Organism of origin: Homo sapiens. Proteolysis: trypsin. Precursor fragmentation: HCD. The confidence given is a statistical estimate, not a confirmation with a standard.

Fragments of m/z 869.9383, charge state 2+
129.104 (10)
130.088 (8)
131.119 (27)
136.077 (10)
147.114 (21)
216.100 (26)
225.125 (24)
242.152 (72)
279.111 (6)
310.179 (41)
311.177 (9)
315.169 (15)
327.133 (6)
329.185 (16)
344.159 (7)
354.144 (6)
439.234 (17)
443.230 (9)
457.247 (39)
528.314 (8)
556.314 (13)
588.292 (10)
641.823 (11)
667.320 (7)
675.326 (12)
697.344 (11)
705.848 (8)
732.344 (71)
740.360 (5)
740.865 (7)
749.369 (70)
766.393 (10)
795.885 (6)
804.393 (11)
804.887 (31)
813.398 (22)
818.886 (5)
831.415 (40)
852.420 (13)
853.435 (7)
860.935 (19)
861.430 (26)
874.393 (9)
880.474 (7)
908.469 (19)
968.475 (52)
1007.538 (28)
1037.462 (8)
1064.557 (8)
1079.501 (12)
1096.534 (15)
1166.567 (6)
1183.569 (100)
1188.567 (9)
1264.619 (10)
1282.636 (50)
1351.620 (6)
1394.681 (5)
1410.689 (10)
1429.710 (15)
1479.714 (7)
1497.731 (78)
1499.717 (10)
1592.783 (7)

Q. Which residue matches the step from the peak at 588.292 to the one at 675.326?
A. With a residue mass of 87.032, serine (S) matches the gap of 87.034.

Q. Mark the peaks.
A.
m/z 1183.569: y10
m/z 1497.731: y13
m/z 242.152: b2
m/z 732.344: y6
m/z 749.369: y13(2+)
m/z 968.475: y8
m/z 1282.636: b12
m/z 310.179: y2
m/z 831.415: y7
m/z 457.247: b4
m/z 804.887: y14-17(2+)
m/z 1007.538: b9
m/z 216.100: int QS
m/z 861.430: precursor-17(2+)
m/z 225.125: b2-17
m/z 813.398: y14(2+)
m/z 147.114: y1
m/z 908.469: b8
m/z 860.935: precursor-18(2+)
m/z 439.234: b4-18
m/z 329.185: b3
m/z 315.169: int SQV
m/z 1096.534: y9
m/z 1429.710: b13
m/z 556.314: b5
m/z 675.326: y5
m/z 1079.501: y9-17
m/z 804.393: y14-18(2+)
m/z 697.344: y12-17(2+)
m/z 641.823: b12(2+)
m/z 588.292: y4
m/z 129.104: y1-18
m/z 1410.689: y12
m/z 136.077: immonium Y
m/z 1264.619: b12-18
m/z 311.177: b3-18
m/z 443.230: int QSQV
m/z 705.848: y12(2+)
m/z 1064.557: b10
m/z 130.088: y1-17
m/z 1479.714: y13-18
m/z 880.474: a8
m/z 344.159: int QSQ
m/z 1592.783: b14
m/z 740.865: y13-18(2+) 13C
m/z 740.360: y13-18(2+)

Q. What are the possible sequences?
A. IQSQVSQHVGSMFYK
Confidence: 0.99

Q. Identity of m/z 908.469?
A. Identity of m/z 908.469: b8 - the first 8 residues (IQSQVSQH), charge 1+.

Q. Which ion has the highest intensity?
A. m/z 1183.569 is labelled y10, which refers to the last 10 residues (SQHVGSMFYK), charge 1+.

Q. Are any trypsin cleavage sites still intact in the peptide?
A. Missed sites: 0.